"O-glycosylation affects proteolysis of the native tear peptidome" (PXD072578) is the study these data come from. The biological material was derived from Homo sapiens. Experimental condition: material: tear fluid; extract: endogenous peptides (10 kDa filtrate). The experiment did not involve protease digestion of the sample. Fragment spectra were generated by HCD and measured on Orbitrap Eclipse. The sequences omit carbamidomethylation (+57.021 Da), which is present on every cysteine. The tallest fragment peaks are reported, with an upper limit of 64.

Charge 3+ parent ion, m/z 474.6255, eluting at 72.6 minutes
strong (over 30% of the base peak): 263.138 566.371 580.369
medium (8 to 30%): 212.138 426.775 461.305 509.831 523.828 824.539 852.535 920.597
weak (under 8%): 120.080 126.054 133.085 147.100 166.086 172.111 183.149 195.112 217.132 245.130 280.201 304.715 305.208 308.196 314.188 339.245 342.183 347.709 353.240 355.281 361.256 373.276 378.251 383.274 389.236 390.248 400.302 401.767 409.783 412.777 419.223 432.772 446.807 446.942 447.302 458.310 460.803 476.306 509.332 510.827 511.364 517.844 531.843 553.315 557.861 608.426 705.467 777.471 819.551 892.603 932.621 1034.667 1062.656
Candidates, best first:
  RILKPPFPPIPF 99%
Chemical formula: C73H112N16O13; Theoretical neutral mass: 1420.8595 Da; Mass error: -3.4 ppm; Bonds covered: 8 of 11; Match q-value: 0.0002; Protein: Opiorphin prepropeptide (OPRPN, Q99935); Residues: 118-129; Species: Homo sapiens; Measured neutral mass: 1420.855 Da; Residues the ladder does not order: R1-L3
Ions assigned: imm F at 120.080; y1 at 166.086; internal-PP at 195.112; y2-H2O at 245.130; y2 at 263.138; b5 2+ at 304.715; internal-PPI at 308.196; internal-PPF at 342.183; b6 2+ at 353.240; a3 at 355.281; b3 at 383.274; b7 2+ at 426.775; b4 at 511.364; b9 2+ at 523.828; b10 2+ at 580.369; b5 at 608.426; b6 at 705.467; b7 at 852.535